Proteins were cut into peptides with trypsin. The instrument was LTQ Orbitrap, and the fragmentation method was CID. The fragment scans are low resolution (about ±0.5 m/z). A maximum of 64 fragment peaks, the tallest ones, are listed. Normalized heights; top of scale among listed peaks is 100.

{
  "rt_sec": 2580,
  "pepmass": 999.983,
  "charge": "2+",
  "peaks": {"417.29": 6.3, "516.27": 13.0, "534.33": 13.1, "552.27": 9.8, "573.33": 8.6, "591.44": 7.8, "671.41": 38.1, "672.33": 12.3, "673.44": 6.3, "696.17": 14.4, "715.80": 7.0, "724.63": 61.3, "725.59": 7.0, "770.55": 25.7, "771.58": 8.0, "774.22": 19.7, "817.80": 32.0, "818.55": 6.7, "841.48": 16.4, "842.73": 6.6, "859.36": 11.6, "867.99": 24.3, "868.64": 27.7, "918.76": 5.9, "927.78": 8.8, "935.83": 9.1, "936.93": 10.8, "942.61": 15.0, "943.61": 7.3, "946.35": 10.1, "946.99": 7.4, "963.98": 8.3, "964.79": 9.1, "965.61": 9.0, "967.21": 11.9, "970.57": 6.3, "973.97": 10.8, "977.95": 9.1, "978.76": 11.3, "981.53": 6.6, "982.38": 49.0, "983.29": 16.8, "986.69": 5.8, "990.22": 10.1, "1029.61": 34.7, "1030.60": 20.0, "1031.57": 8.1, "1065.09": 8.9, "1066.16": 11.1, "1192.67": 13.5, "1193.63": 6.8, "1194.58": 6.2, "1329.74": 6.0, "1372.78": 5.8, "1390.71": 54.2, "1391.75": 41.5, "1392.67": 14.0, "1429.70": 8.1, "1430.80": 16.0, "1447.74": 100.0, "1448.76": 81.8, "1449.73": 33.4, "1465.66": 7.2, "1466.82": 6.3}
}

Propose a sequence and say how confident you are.
1. TYTSVGPTYSTAVHNC[Carbamidomethyl]LK: 99%

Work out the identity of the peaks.
516.27 (y4-H2O); 534.33 (y4 or b5-H2O); 552.27 (b5); 591.44 (b6-H2O); 671.41 (y5); 672.33 (y5 13C); 696.17 (y12 2+); 724.63 (y13 2+); 770.55 (y6); 771.58 (y6 13C); 774.22 (y14 2+); 817.80 (y15 2+); 841.48 (y7); 867.99 (y16 2+); 942.61 (y8); 943.61 (y8 13C); 970.57 (b9); 1029.61 (y9); 1030.60 (y9 13C); 1192.67 (y10); 1193.63 (y10 13C); 1372.78 (y12-H2O); 1390.71 (y12); 1391.75 (y12 13C); 1430.80 (y13-NH3); 1447.74 (y13); 1448.76 (y13 13C); 1465.66 (b14); 1466.82 (b14 13C)

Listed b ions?
b5, b9 and b14.

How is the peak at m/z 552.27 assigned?
m/z 552.27 is b5: the first 5 residues (TYTSV), charge 1+.

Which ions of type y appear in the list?
y5, y6, y7, y8, y9, y10, y12, y13, y14, y15 and y16.

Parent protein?
Dual specificity calcium/calmodulin-dependent 3',5'-cyclic nucleotide phosphodiesterase 1B (Pde1b, Q01065), residues 141 to 158.